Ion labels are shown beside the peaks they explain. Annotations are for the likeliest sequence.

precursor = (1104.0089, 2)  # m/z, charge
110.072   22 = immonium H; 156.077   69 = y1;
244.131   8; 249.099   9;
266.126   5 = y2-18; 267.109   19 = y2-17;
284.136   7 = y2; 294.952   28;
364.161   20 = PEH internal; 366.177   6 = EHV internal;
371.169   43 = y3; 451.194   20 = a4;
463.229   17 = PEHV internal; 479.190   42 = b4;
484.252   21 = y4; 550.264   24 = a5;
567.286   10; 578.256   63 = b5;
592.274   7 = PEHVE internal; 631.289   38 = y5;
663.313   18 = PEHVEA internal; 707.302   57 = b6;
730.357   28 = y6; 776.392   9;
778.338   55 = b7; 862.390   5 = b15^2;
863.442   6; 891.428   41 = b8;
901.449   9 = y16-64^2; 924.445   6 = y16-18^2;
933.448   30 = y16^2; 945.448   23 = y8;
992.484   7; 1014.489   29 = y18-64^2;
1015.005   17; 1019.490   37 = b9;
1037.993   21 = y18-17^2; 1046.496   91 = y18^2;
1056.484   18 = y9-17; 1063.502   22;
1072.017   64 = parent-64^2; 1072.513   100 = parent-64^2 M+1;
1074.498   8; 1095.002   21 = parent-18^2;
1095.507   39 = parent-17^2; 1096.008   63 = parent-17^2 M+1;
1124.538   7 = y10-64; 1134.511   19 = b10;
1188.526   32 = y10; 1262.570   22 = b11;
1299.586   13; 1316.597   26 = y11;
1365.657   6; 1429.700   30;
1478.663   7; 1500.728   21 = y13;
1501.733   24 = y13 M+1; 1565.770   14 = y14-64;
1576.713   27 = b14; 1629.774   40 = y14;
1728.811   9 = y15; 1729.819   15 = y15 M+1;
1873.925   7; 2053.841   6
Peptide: DPEHVEALQDQSQVM[+15.9949]LSQH, almost certain, 99%
Mods: oxidation on M15
Elemental formula: C91H143N27O35S
Monoisotopic mass: 2205.9961 Da
Protein match: Photoreceptor-specific nuclear receptor (NR2E3, Q9Y5X4)
Organism: Homo sapiens

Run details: Sample species: Homo sapiens. MS2 fragmentation method: HCD.